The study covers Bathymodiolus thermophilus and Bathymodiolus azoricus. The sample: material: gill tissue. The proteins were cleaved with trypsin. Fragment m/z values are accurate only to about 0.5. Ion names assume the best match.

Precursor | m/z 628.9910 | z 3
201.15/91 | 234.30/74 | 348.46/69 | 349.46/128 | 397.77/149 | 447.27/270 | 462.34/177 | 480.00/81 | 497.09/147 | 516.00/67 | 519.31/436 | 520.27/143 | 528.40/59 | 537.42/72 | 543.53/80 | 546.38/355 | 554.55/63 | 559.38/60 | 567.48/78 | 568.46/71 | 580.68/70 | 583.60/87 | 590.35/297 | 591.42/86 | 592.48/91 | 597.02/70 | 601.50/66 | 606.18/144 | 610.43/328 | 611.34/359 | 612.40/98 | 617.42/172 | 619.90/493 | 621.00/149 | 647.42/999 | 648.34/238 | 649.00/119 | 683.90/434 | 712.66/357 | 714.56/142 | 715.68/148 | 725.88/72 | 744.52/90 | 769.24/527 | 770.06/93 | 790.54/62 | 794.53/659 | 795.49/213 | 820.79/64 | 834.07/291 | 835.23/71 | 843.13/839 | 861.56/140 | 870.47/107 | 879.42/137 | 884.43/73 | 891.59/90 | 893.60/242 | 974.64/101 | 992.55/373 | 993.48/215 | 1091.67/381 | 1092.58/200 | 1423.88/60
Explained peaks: b2 at 201.15; y2 at 234.30; b3 at 348.46; y8++ at 397.77; y9++ at 447.27; y4 at 462.34; b9++ at 497.09; y5 at 519.31; y5 iso1 at 520.27; b10-H2O++ at 537.42; b10++ at 546.38; y11-H2O++ at 559.38; y6 at 590.35; y6 iso1 at 591.42; b11++ at 619.90; y7 at 647.42; y7 iso1 at 648.34; b13++ at 683.90; b14++ at 712.66; y14++ at 725.88; b15++ or y15++ at 769.24; y8 at 794.53; y8 iso1 at 795.49; y16-H2O++ at 834.07; y16++ at 843.13; b8 at 879.42; y9 at 893.60; b9-H2O at 974.64; b9 at 992.55; b9 iso1 at 993.48; b10 at 1091.67; b10 iso1 at 1092.58; b14 at 1423.88
First choice: SLFSSLDEIVFGAGIDSK
Conf.: 99%
Modified residues: none
Chemical formula: C85H133N19O29
Calculated monoisotopic mass: 1883.9517 Da
Error: -0.3 ppm